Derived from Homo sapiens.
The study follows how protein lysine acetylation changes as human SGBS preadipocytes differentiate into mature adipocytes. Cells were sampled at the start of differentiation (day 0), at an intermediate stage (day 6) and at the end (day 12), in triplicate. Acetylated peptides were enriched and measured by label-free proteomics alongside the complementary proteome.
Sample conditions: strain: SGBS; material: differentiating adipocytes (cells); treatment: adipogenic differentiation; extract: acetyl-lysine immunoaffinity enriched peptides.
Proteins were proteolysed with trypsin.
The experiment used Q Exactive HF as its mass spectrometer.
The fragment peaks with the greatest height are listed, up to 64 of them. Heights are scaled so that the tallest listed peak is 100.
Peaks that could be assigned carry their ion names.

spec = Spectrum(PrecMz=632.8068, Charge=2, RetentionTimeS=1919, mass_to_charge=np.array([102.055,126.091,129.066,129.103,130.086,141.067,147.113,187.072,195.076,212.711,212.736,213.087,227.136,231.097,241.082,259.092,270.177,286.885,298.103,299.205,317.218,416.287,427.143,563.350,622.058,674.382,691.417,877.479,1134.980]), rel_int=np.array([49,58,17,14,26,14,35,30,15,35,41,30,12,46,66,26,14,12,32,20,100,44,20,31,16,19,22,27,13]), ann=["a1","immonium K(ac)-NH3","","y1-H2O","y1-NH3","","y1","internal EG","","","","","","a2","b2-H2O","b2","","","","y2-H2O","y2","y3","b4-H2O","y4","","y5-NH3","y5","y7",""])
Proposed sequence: EEEGEQFVK[+42.0106]K, probability 99%
Mods: acetylation on K9
Elemental formula: C55H85N13O21
Calculated mass: 1263.5983 Da
Bonds covered: 7 of 9
Source protein: Sterol carrier protein 2 (SCP2, P22307)
Taxon: Homo sapiens
Measured neutral mass: 1263.599 Da
Cleavage: one end was not made by the enzyme
Stretches of unproven order: G4-E5